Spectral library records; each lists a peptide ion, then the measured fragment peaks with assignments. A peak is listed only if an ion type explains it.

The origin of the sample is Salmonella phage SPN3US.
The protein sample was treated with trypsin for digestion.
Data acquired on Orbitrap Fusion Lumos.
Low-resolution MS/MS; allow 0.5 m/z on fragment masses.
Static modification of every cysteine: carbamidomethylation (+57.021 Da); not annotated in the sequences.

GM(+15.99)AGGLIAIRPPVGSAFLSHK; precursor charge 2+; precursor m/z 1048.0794
Mz 110.02 Int 100 <immonium H>
Mz 120.12 Int 20 <immonium F>
Mz 129.25 Int 26 <y1-18>
Mz 130.20 Int 27 <y1-17>
Mz 147.19 Int 32 <y1>
Mz 266.17 Int 40 <y2-18>
Mz 276.19 Int 29 <b3>
Mz 284.21 Int 83 <y2>
Mz 371.09 Int 91 <y3>
Mz 484.32 Int 30 <y4>
Mz 503.22 Int 24 <b6>
Mz 616.33 Int 28 <b7>
Mz 631.25 Int 33 <y5>
Mz 687.36 Int 21 <b8>
Mz 740.44 Int 26 <y14^2>
Mz 846.38 Int 27 <y8>
Mz 946.05 Int 39 <y19^2>
Mz 956.49 Int 25 <b10>
Mz 974.93 Int 37 <b20^2>
Mz 1039.12 Int 76 <precursor-18^2>
Mz 1295.61 Int 21 <y12>
Posterior probability: 99%